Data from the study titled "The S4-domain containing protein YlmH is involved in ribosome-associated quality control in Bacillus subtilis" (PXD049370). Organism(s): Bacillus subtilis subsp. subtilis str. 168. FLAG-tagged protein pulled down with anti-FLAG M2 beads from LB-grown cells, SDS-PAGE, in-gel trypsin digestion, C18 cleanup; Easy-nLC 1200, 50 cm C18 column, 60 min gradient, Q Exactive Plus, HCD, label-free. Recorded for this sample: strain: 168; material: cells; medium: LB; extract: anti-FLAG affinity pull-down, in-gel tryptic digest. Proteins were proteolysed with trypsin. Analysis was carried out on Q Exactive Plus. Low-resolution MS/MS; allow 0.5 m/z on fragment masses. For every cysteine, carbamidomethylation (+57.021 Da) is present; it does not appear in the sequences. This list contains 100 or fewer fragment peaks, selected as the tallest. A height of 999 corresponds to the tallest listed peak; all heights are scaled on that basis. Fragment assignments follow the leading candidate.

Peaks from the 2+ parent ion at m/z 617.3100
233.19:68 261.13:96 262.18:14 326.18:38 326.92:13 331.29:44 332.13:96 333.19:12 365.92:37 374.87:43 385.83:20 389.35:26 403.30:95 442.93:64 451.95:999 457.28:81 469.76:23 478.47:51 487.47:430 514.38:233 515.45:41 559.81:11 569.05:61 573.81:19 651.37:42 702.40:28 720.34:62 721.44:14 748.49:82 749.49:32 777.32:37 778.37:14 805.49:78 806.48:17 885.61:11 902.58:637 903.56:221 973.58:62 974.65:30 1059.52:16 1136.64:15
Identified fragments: y_4 457.28, y_5 514.38, y_6 651.37, y_6++ 326.18, y_7 748.49, y_7++ 374.87, y_8 805.49, y_8++ 403.30, y_9 902.58, y_9++ 451.95, y_10 973.58, y_10++ 487.47, y_11++ 569.05, b_2 261.13, b_3 332.13, b_7 720.34, b_8 777.32, b_8++ 389.35, b_11 1059.52, b_7-H2O 702.40, a_2 233.19, y_5 iso1 515.45, b_7 iso1 721.44, b_8 iso1 778.37, y_8 iso1 806.48, y_9 iso1 903.56, y_10 iso1 974.65
Putative IDs:
1) PYAPGPHGPGQR (prob. 99%)
Modified residues: none
Precursor mass error: +0.3 ppm
Explained intensity: 91%
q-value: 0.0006
Protein match: Small ribosomal subunit protein uS4 (rpsD, P21466)
Residues: 30-41
Precursor neutral mass: 1232.605 Da
Order not shown by the fragments: P9-Q11